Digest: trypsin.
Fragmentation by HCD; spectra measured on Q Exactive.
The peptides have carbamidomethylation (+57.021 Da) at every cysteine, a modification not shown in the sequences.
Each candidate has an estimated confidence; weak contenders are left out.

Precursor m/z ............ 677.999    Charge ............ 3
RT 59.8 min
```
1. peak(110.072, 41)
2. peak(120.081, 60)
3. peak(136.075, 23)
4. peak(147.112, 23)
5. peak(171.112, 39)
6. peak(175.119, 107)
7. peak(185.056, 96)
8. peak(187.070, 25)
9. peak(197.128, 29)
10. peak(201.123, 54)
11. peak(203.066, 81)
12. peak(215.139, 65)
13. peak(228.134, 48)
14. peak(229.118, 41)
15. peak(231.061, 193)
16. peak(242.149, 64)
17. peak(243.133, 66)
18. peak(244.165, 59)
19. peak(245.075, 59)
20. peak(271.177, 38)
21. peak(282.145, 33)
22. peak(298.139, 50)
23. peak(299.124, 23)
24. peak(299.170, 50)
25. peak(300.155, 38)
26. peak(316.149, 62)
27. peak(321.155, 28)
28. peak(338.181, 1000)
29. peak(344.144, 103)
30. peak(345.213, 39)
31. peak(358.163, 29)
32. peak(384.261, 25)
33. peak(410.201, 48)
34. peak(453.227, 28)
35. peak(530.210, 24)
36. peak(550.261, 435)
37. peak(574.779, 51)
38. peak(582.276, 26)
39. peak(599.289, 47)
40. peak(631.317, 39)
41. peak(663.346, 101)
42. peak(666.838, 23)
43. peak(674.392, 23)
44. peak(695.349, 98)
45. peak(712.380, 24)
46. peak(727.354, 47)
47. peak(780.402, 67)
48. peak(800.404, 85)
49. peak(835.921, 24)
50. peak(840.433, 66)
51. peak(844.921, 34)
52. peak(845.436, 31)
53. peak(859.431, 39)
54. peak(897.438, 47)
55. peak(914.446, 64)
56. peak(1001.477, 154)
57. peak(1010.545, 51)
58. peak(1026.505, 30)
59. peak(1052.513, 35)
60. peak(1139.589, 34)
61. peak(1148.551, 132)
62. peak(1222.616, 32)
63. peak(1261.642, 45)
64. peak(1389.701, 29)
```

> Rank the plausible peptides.
N(deam)DIEGLGALFSNHIPDYR
Probability: 0.98

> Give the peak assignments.
175.119  y1
338.181  y2
550.261  y4
663.346  y5
800.404  y6
914.446  y7
1001.477  y8
1148.551  y9
574.779  y9^2+
1261.642  y10
631.317  y10^2+
666.838  y11^2+
1389.701  y12
695.349  y12^2+
780.402  y14^2+
844.921  y15^2+
231.061  b2
344.144  b3
530.210  b5
321.155  y2-NH3
835.921  y15-H2O^2+
203.066  a2
316.149  a3
171.112  int(GL)
187.070  int(EG)
201.123  int(DI-CO)
215.139  int(IE-CO)
228.134  int(GLG)
229.118  int(DI)
242.149  int(LGA)
243.133  int(IE)
282.145  int(IEG-H2O)
299.170  int(GLGA)
300.155  int(IEG)
358.163  int(DIE)
110.072  H immonium
120.081  F immonium
136.075  Y immonium

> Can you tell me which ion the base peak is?
What appears at m/z 338.181 is y2, namely the last 2 residues (YR), charge 1+.